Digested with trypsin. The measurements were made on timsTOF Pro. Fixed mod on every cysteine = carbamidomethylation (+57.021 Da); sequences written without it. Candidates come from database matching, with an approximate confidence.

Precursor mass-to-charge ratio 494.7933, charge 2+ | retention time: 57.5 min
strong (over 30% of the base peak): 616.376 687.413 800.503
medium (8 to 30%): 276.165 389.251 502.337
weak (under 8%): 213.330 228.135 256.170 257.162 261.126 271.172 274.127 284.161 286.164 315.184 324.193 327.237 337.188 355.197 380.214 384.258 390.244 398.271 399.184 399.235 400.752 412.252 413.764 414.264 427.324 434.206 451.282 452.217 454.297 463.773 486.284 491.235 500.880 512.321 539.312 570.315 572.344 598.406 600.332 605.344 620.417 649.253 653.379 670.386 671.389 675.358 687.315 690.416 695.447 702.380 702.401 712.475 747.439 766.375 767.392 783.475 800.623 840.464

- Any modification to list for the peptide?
  None to report.

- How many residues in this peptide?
  Residues: 9.

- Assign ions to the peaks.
  687.413: y6, 800.503: y7, 616.376: y5, 502.337: y4, 389.251: y3, 276.165: y2, 284.161: b3-18, 600.332: b6, 451.282: y8^2, 670.386: y6-17, 400.752: y7^2, 355.197: b4-18, 486.284: p-17^2, 228.135: int(NL), 783.475: y7-17, 412.252: int(IANL)

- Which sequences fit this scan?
  STIANLLTR (high)